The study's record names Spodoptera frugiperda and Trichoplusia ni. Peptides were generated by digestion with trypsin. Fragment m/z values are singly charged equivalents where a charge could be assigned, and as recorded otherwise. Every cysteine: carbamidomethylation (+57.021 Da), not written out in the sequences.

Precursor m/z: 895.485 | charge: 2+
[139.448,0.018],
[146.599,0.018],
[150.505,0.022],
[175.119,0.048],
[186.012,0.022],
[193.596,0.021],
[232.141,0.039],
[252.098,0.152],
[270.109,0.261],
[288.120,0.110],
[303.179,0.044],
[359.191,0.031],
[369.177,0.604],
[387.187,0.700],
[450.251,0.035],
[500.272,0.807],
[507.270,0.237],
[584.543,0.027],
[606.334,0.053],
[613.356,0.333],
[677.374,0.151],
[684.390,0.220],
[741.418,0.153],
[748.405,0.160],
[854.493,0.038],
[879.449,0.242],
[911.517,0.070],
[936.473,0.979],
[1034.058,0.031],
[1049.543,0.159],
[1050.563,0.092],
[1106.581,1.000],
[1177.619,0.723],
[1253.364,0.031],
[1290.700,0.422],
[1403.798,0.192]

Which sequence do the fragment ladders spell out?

Neutral mass 1788.955 Da (precursor m/z 895.485, 2+).

y ions in order from the C-terminus, measured from water plus a proton (19.018):
y1 175.119: +156.101 = R
y2 232.141: +57.022 = G
y3 303.179: +71.038 = A
y4 450.251: +147.072 = F
y5 507.270: +57.019 = G
y6 606.334: +99.064 = V
y7 677.374: +71.040 = A
y8 748.405: +71.031 = A
y9 879.449: +131.044 = M
y10 936.473: +57.024 = G
y11 1049.543: +113.070 = L/I
y12 1106.581: +57.038 = G
y13 1177.619: +71.038 = A
y14 1290.700: +113.081 = L/I
y15 1403.798: +113.098 = L/I
Gap from the last y ion to MH+: 386.16 = a gap that this step does not resolve

From a start of one proton (1.007), the b ions read from the N-terminal end:
b(n) 288.120: +287.113 = a gap, perhaps T + W
b(n) 387.187: +99.067 = V
b(n) 500.272: +113.085 = L/I
b(n) 613.356: +113.084 = L/I
b(n) 684.390: +71.034 = A
b(n) 741.418: +57.028 = G
b(n) 854.493: +113.075 = L/I
b(n) 911.517: +57.024 = G

That gives {287.113}VLLAGLGMAAVGFAGR; these steps do not settle the rest. L stands for leucine or isoleucine, which have the same mass.

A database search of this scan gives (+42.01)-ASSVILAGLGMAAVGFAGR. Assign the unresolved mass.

(+42.01)-ASS weighs 287.112, for the gap of 287.113.
The peptide's calculated mass is 1788.956 Da.

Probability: 99%
Annotation:
175.12  y1
232.14  y2
270.11  b3-H2O
288.12  b3
303.18  y3
359.19  a4
369.18  b4-H2O
387.19  b4
450.25  y4
500.27  b5
507.27  y5
606.33  y6
613.36  b6
677.37  y7
684.39  b7
741.42  b8
748.41  y8
854.49  b9
879.45  y9
911.52  b10
936.47  y10
1049.54  y11
1106.58  y12
1177.62  y13
1290.70  y14
1403.80  y15